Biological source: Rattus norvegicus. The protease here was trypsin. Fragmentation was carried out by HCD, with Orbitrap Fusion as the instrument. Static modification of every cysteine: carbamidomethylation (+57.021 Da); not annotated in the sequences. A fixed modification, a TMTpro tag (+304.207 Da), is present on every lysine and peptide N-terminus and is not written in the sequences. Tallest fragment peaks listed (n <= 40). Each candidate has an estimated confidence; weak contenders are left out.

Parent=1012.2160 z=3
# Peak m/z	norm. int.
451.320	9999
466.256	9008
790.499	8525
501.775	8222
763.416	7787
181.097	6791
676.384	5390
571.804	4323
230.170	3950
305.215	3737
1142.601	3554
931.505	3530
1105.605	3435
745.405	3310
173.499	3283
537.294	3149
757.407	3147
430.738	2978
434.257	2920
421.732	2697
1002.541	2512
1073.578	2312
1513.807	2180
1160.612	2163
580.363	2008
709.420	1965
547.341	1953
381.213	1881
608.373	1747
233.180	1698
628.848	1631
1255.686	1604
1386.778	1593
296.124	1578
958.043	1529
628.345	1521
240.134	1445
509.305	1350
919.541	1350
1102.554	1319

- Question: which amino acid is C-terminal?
  Lysine, written K.

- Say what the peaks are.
  240.134 is int. PAA | 305.215 is tag ion | 434.257 is b1 | 451.320 is y1 | 547.341 is b2 | 580.363 is y2 | 676.384 is b3 | 745.405 is b4-H2O | 763.416 is b4 | 790.499 is y4 | 919.541 is y5 | 931.505 is b6 | 1002.541 is b7 | 1073.578 is b8 | 1105.605 is y7 | 1142.601 is b9-H2O | 1160.612 is b9 | 1255.686 is b10-H2O | 1386.778 is b11 | 1513.807 is y11-CH4SO

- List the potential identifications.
  ELESPAAASLLAPM(ox)DLGEEPLEK
Confidence: high, 90%
Other contenders: none close